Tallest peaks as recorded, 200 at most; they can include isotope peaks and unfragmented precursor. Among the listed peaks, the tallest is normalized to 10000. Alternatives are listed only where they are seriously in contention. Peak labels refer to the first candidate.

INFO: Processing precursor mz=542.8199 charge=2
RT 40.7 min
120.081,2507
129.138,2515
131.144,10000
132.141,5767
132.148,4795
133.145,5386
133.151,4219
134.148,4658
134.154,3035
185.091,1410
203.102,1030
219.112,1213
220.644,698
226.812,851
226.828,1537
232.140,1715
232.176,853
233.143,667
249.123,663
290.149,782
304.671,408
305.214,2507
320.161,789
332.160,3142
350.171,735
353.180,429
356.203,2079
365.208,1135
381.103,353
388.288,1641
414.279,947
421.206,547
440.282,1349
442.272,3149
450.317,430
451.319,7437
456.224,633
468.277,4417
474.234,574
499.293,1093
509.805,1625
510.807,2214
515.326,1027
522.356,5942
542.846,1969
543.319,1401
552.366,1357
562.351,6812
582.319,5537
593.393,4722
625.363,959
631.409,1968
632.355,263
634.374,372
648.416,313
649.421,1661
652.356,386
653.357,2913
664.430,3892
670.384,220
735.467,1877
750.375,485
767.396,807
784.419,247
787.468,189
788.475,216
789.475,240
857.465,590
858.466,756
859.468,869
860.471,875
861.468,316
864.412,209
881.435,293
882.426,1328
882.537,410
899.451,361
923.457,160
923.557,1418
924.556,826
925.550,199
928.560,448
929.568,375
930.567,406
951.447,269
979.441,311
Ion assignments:
120.081 → F immonium
129.138 → reporter ion
131.144 → reporter ion
132.141 → reporter ion
132.148 → reporter ion
133.145 → reporter ion
133.151 → reporter ion
134.148 → reporter ion
134.154 → reporter ion
185.091 → b2-H2O
203.102 → b2
290.149 → FAA internal
305.214 → tag ion
320.161 → TFA internal
332.160 → b3-H2O
350.171 → b3
421.206 → b4
451.319 → y1
474.234 → b5-H2O
522.356 → y2
593.393 → y3
664.430 → y4
735.467 → y5
882.537 → y6
Suggested sequence: TTFAAAAK[+304.2071]
Confidence: very high
Alternatives: none
PTMs: a TMTpro tag on K8
Monoisotopic mass: 1083.6249 Da
Precursor error: +0.3 ppm
Matched intensity: 53%
Bonds covered: 6 of 7
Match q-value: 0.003

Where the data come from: Digested with trypsin. The spectra were recorded on Orbitrap Fusion Lumos.